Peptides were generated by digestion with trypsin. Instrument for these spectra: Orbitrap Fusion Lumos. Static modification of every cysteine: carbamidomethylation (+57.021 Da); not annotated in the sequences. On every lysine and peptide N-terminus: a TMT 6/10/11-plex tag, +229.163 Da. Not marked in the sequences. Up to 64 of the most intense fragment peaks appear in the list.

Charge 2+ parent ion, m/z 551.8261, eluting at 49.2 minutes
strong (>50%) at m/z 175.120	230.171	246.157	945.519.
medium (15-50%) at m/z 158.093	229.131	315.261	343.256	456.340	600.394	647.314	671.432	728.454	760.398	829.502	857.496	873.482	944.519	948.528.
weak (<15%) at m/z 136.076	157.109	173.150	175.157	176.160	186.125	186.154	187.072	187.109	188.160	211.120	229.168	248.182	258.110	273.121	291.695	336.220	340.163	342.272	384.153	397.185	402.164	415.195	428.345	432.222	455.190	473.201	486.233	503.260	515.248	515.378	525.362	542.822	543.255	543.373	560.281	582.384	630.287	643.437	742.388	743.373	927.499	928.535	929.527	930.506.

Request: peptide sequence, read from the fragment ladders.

Given a precursor m/z of 551.8261 and a charge of 2+, the neutral mass equals 1101.638 Da.

Series: y; read from: C-terminus; start: water plus a proton (19.018):
y1 175.120: +156.102 = R
y2 246.157: +71.037 = A
y ion 432.222: +186.065 = a gap (could be W, or A + D, or E + G, in either order)
y ion 503.260: +71.038 = A
y ion 560.281: +57.021 = G
y ion 647.314: +87.033 = S
y ion 760.398: +113.084 = L/I
Intact peptide (MH+) less the final y ion: 342.25 = L/I with the terminal +229.16

For the b series, read from the N-terminus and start from a proton (1.007):
b1 343.256: +342.249 = L/I with the terminal +229.16
b2 456.340: +113.084 = L/I
b3 543.373: +87.033 = S
b4 600.394: +57.021 = G
b5 671.432: +71.038 = A
b6 728.454: +57.022 = G
b7 857.496: +129.042 = E
b8 928.535: +71.039 = A
What remains between the final b ion and the whole peptide (MH+, less water)? 156.10 = R

Match = ILSGAGEAR, mass (calc.) = 1101.635 Da. Telling L from I takes more than these masses.

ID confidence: 0.99
Peak assignments: 230.171 -> tag ion | 246.157 -> y2 | 175.120 -> y1 | 343.256 -> b1 | 760.398 -> y8 | 315.261 -> a1 | 728.454 -> b6 | 857.496 -> b7 | 600.394 -> b4 | 647.314 -> y7 | 456.340 -> b2 | 671.432 -> b5 | 158.093 -> y1-NH3 | 229.131 -> y2-NH3 | 829.502 -> a7 | 543.373 -> b3 | 560.281 -> y6 | 643.437 -> a5 | 187.072 -> internal GE | 258.110 -> internal AGE | 543.255 -> y6-NH3 | 415.195 -> y4-NH3 | 542.822 -> precursor-H2O(2+) | 630.287 -> y7-NH3 | 428.345 -> a2 | 743.373 -> y8-NH3 | 503.260 -> y5 | 432.222 -> y4 | 742.388 -> y8-H2O | 582.384 -> b4-H2O | 928.535 -> b8 | 525.362 -> b3-H2O | 273.121 -> internal SGAG | 157.109 -> y1-H2O | 515.378 -> a3 | 486.233 -> y5-NH3